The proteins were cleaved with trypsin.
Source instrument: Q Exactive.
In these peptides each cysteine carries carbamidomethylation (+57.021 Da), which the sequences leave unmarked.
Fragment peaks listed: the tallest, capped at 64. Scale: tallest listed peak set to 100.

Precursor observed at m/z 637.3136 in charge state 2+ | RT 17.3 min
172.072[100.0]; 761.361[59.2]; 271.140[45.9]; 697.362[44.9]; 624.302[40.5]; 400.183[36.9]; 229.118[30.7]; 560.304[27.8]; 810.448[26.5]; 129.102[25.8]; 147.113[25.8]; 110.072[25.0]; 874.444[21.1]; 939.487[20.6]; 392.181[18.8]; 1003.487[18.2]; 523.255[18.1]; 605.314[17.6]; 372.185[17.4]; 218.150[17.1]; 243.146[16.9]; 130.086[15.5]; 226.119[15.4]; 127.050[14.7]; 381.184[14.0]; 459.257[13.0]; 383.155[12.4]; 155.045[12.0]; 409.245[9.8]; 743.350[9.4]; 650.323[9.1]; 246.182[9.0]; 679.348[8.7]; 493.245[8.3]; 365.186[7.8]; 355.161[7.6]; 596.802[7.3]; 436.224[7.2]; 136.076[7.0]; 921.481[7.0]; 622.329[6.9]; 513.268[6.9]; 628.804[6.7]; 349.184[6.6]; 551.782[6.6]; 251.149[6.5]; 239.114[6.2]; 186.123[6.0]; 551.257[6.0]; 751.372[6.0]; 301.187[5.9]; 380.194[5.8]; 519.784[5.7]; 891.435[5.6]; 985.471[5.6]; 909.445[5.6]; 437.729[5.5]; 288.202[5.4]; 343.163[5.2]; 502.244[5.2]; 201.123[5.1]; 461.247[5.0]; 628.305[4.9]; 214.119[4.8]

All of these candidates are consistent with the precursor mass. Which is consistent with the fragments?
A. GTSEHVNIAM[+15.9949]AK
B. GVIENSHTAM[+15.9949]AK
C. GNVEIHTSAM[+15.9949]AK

GNVEIHTSAM[+15.9949]AK, choice C. In terms of matched b and y ions, the counts are 5 for A, 8 for B and 20 for C.

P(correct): 99%
Peak annotations: 147.11 y1, 218.15 y2, 365.19 y3, 436.22 y4, 523.26 y5, 624.30 y6, 761.36 y7, 381.18 y7²⁺, 874.44 y8, 437.73 y8²⁺, 1003.49 y9, 502.24 y9²⁺, 551.78 y10²⁺, 172.07 b2, 271.14 b3, 400.18 b4, 513.27 b5, 650.32 b6, 751.37 b7, 909.45 b9, 129.10 y1-H2O, 130.09 y1-NH3, 201.12 y2-NH3, 301.19 y3-CH4SO, 459.26 y5-CH4SO, 560.30 y6-CH4SO, 697.36 y7-CH4SO, 743.35 y7-H2O, 349.18 y7-CH4SO²⁺, 810.45 y8-CH4SO, 939.49 y9-CH4SO, 985.47 y9-H2O, 493.25 y9-H2O²⁺, 519.78 y10-CH4SO²⁺, 155.05 b2-NH3, 383.16 b4-NH3, 891.44 b9-H2O, 243.15 a3, 372.19 a4, 622.33 a6, 605.31 parent-CH4SO²⁺, 628.31 parent-H2O²⁺, 628.80 parent-NH3²⁺, 186.12 internal NV-CO, 214.12 internal NV, 229.12 internal VE, 239.11 internal HT, 251.15 internal IH, 343.16 internal NVE, 380.19 internal EIH, 110.07 Imm-H